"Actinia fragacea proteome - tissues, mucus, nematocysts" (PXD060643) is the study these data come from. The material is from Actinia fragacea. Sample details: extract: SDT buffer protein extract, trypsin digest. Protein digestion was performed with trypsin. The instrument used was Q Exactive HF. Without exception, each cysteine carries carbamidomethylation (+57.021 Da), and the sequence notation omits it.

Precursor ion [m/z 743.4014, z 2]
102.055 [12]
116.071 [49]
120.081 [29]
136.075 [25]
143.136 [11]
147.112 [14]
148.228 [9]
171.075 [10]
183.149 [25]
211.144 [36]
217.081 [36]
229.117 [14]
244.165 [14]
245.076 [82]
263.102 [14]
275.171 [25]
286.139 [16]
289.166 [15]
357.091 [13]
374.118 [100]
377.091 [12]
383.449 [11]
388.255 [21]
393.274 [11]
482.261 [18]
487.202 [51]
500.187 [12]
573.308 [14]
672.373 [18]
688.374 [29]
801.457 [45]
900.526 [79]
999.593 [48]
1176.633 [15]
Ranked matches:
1. DEELVVLNWLGAK - 0.99
Monoisotopic mass: 1484.7875 Da | Precursor mass error: +0.5 ppm | Share of listed intensity explained: 58% | Bonds covered: 9 of 12 | Protein: Utrophin-like isoform X1 (LOC116303924, A0A6P8IRC9) | Protein positions: 531-543 | Precursor neutral mass: 1484.788 Da
Peaks accounted for: y1 at 147.112, y3 at 275.171, y4 at 388.255, y6 at 688.374, y7 at 801.457, y8 at 900.526, y9 at 999.593, b2 at 245.076, b3 at 374.118, b4 at 487.202, a2 at 217.081, E immonium at 102.055